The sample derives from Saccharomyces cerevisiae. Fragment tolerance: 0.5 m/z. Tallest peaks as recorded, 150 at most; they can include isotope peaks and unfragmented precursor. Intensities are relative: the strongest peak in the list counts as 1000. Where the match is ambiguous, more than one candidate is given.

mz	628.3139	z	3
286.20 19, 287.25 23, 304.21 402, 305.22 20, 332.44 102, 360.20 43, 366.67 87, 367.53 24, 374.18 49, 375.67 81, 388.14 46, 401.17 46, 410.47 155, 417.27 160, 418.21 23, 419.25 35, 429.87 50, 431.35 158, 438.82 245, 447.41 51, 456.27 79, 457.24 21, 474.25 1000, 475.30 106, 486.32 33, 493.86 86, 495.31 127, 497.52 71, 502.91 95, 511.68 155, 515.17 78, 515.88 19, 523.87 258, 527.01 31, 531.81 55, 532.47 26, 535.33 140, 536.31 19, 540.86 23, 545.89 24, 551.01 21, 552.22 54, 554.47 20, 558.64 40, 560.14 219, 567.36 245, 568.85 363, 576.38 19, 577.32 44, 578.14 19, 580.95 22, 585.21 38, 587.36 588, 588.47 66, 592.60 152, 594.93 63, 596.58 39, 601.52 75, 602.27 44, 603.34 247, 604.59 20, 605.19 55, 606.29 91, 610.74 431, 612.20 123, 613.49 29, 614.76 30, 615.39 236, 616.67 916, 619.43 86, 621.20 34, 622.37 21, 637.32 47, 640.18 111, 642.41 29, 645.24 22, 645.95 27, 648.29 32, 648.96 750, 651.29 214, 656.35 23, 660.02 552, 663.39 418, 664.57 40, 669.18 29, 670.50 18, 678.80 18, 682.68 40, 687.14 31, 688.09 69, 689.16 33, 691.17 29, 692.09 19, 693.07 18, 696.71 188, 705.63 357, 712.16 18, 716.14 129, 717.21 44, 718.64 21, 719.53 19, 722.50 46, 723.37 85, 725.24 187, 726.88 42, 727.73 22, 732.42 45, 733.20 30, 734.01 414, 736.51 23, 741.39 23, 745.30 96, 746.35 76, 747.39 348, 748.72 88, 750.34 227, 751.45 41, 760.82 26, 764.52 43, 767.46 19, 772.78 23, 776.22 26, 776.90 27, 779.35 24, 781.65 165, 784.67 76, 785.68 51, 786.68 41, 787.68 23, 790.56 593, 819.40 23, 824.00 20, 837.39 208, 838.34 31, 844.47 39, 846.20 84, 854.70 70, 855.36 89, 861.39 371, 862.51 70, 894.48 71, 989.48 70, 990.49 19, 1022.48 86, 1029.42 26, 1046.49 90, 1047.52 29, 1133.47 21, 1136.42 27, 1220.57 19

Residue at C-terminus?
Arginine, symbol R.

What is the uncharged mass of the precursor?
Multiplying (m/z − 1.00728) by 3 gives a neutral mass of 1881.920 Da.

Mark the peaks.
287.25 → b1
304.21 → y2
360.20 → a2
388.14 → b2
417.27 → y3
418.21 → y3 13C
431.35 → y7^2+
438.82 → b7-H2O^2+
456.27 → y4-H2O
474.25 → y4
475.30 → y4 13C
495.31 → y8^2+
502.91 → b8-H2O^2+
511.68 → b8^2+
523.87 → y9^2+
535.33 → b3
536.31 → b3 13C
567.36 → y10^2+
568.85 → b9^2+
587.36 → y5
588.47 → y5 13C
610.74 → y11^2+
648.96 → b10^2+
663.39 → b4
664.57 → b4 13C
705.63 → b11^2+
732.42 → b5-H2O
734.01 → b12^2+
747.39 → y6
748.72 → y13^2+
750.34 → b5
751.45 → b5 13C
790.56 → b13^2+
819.40 → b6-H2O
837.39 → b6
838.34 → b6 13C
855.36 → b14^2+
861.39 → y7
862.51 → y7 13C
894.48 → b7
989.48 → y8
990.49 → y8 13C
1022.48 → b8
1046.49 → y9
1047.52 → y9 13C
1133.47 → y10
1220.57 → y11

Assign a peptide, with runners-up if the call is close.
(+229.16)-GTFQSSGQNC(+57.02)IGIER, probability 0.99

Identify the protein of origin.
Putative aldehyde dehydrogenase-like protein YHR039C (MSC7, P38694), residues 380 to 394.

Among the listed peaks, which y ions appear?
y2, y3, y4, y5, y6, y7, y8, y9, y10, y11 and y13.